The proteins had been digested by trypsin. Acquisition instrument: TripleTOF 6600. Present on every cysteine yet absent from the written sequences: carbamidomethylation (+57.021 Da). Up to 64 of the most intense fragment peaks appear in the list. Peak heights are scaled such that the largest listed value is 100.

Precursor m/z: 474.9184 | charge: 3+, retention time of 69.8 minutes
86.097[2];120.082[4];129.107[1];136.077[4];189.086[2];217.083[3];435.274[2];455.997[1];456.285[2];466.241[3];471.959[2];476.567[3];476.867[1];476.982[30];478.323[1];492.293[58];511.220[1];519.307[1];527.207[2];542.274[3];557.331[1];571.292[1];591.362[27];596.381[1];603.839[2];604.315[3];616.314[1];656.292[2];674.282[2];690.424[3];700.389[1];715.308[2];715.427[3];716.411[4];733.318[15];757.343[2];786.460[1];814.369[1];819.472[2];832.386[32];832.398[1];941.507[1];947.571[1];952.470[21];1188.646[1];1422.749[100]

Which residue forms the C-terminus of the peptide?
The residue is arginine (R).

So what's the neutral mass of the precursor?
First m/z − 1.00728, then × 3: 1421.733 Da.

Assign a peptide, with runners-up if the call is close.
SEQMKEVVGFLR - very strong

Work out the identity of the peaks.
* 435.274 = y3
* 492.293 = y4
* 591.362 = y5
* 690.424 = y6
* 819.472 = y7
* 947.571 = y8
* 603.839 = y10^2
* 217.083 = b2
* 733.318 = b6
* 832.386 = b7
* 1188.646 = y10-H2O
* 715.308 = b6-H2O
* 814.369 = b7-H2O
* 616.314 = b11-NH3^2
* 189.086 = a2
* 1422.749 = precursor
* 456.285 = internal-KEVV
* 86.097 = imm. L/I
* 120.082 = imm. F